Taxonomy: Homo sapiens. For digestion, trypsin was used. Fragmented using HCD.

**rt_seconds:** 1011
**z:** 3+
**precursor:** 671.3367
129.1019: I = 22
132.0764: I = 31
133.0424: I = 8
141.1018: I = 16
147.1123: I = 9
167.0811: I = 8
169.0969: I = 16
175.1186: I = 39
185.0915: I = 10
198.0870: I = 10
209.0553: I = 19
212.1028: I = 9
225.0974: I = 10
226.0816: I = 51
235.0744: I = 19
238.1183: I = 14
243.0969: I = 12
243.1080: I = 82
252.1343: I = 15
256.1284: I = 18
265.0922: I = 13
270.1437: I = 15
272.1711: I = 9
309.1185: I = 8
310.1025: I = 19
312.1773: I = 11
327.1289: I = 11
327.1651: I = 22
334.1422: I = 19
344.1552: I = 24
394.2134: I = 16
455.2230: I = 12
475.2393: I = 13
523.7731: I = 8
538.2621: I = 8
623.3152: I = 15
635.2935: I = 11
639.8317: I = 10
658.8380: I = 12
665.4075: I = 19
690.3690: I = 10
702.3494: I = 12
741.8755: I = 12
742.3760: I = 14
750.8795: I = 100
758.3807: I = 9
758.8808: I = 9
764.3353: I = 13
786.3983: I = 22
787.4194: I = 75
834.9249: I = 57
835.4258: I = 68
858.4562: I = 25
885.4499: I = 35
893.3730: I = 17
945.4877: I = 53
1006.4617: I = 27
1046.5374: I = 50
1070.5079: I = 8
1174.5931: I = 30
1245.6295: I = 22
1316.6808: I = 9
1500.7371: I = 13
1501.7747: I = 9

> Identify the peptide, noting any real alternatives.
1. NQTPAPSAAQTSAPSKYHR (confidence 0.99)

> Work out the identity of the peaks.
internal PA-CO: 141.1018
internal PS-H2O: 167.0811
internal PA: 169.0969
y1: 175.1186
internal PS: 185.0915
b2-H2O: 225.0974
b2-NH3: 226.0816
internal APS-H2O: 238.1183
b2: 243.1080
internal TPA-H2O: 252.1343
internal APS: 256.1284
internal TPA: 270.1437
y2: 312.1773
b3-NH3: 327.1289
internal QTP: 327.1651
b3: 344.1552
y6++: 394.2134
internal PSAAQ: 455.2230
y3: 475.2393
y9++: 523.7731
y11++: 623.3152
y12++: 658.8380
y5: 690.3690
y13++: 702.3494
y14-H2O++: 741.8755
y14-H2O++ 13C: 742.3760
y14++: 750.8795
y15++: 786.3983
y6: 787.4194
y16++: 834.9249
y16++ 13C: 835.4258
y7: 858.4562
y17++: 885.4499
y8: 945.4877
y9: 1046.5374
y10: 1174.5931
y11: 1245.6295

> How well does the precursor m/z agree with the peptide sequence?
The m/z should be 671.3363 in theory, so the error is +0.6 ppm.

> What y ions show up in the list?
y1, y2, y3, y5, y6, y7, y8, y9, y10, y11, y12, y13, y14, y15, y16 and y17.

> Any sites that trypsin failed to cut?
1, after K16.